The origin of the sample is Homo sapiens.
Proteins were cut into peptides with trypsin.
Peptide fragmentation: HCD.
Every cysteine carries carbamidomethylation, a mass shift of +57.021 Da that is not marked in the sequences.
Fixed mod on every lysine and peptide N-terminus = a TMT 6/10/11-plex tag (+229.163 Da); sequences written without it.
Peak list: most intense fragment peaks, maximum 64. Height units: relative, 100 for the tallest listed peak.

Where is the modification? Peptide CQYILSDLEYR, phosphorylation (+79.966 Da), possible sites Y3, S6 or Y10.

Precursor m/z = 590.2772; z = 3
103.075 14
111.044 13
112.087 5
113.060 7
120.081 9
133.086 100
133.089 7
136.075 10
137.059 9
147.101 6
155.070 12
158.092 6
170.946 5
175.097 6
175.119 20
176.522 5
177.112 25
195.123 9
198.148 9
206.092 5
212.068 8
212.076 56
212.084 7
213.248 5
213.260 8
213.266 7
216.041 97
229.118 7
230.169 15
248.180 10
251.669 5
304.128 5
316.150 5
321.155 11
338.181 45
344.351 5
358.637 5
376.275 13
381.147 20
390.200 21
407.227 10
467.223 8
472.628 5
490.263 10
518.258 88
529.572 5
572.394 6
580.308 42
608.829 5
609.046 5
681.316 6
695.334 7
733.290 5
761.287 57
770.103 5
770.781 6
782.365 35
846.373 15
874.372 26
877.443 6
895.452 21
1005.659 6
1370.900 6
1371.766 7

When tested against b3 at 761.287, y6 at 782.365 and b4 at 874.372, the placement at Y3 holds and the placement at S6 does not. Ion evidence (y2 at 338.181, y4 at 580.308 and b3 at 761.287) fits Y3, not Y10. The peptide is CQY[+79.9663]ILSDLEYR; the site is Y3.

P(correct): 99%
Peak annotations:
* 112.087 = Imm-R-NH3
* 136.075 = Imm-Y
* 158.092 = y1-NH3
* 175.119 = y1
* 216.041 = Imm-Y(ph)
* 229.118 = internal DL
* 230.169 = cleaved tag
* 316.150 = internal LSD
* 321.155 = y2-NH3
* 338.181 = y2
* 390.200 = b1
* 467.223 = y3
* 490.263 = a2
* 518.258 = b2
* 580.308 = y4
* 695.334 = y5
* 733.290 = a3
* 761.287 = b3
* 782.365 = y6
* 846.373 = a4
* 874.372 = b4
* 877.443 = y7-H2O
* 895.452 = y7